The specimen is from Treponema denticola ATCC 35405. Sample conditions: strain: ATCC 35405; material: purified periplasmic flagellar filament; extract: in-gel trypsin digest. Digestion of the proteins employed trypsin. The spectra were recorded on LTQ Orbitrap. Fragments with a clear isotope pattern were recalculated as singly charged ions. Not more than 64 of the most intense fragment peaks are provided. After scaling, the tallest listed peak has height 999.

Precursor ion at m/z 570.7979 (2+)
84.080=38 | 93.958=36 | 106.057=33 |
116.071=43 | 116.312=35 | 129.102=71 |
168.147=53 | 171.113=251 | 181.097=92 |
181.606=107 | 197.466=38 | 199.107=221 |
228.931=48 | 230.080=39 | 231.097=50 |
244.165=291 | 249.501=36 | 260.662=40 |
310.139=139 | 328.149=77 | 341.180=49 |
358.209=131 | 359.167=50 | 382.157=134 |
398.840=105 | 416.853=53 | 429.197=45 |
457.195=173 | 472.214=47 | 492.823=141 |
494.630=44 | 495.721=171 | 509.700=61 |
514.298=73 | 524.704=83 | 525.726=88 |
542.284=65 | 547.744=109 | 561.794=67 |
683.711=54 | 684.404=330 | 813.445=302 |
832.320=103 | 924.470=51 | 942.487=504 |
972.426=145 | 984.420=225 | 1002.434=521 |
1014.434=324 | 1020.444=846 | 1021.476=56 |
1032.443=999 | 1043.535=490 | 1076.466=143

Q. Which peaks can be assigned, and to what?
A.
244.165 y2 +PK
358.209 y3 +N
514.298 y5 +GV
684.404 y7 +LG
813.445 y8 +E
942.487 y9 +E
1043.535 y10 +T
199.107 b2 +PT
328.149 b3 +E
457.195 b4 +E
129.102 y1-H2O
341.180 y3-NH3
924.470 y9-H2O
181.097 b2-H2O
310.139 b3-H2O
171.113 a2
429.197 a4
561.794 p-H2O 2+
84.080 immonium K-NH3

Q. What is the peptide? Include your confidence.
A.
1. PTEELGGVNPK: 99%

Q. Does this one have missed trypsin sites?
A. No, none.

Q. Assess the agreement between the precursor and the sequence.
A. Referenced to the computed m/z of 570.7984, the error is -0.9 ppm.